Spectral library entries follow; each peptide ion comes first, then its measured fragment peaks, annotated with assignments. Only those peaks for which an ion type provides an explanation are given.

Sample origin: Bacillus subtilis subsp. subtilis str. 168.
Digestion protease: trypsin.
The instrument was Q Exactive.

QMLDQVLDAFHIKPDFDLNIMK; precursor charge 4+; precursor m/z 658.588
[101.071, 22] [a1]
[104.054, 13] [imm(M)]
[110.072, 17] [imm(H)]
[120.081, 25] [imm(F)]
[129.102, 31] [y1-H2O]
[130.087, 21] [y1-NH3]
[147.113, 31] [y1]
[185.165, 26] [internal VL-CO]
[200.139, 9] [internal QV-CO]
[201.123, 13] [internal LD-CO]
[213.087, 6] [internal PD]
[213.160, 11] [internal VL]
[228.135, 8] [internal QV]
[229.119, 35] [internal LD]
[232.112, 20] [a2]
[242.096, 7] [b2-H2O]
[243.081, 10] [b2-NH3]
[244.093, 52] [internal DQ]
[251.151, 10] [internal HI]
[260.107, 15] [b2]
[278.153, 23] [y2]
[285.134, 8] [internal FH]
[343.162, 13] [internal DQV]
[356.168, 14] [b3-NH3]
[357.177, 23] [internal LDQ]
[373.193, 8] [b3]
[398.217, 7] [internal FHI]
[470.204, 16] [b4-H2O]
[471.197, 32] [b4-NH3]
[475.186, 8] [internal PDFD]
[546.776, 10] [y9(2+)]
[598.265, 43] [b5-H2O]
[618.360, 10] [y5]
[639.670, 17] [y16(3+)]
[697.343, 35] [b6-H2O]
[880.462, 10] [y7]
[925.445, 6] [b8-H2O]
[1092.540, 62] [y9]
[1220.628, 26] [y10]
[1470.771, 20] [y12]
[1617.855, 10] [y13]
[1688.888, 22] [y14]
[1803.905, 92] [y15]
[1916.996, 100] [y16]
[2016.053, 36] [y17]
Match confidence: firm, 99%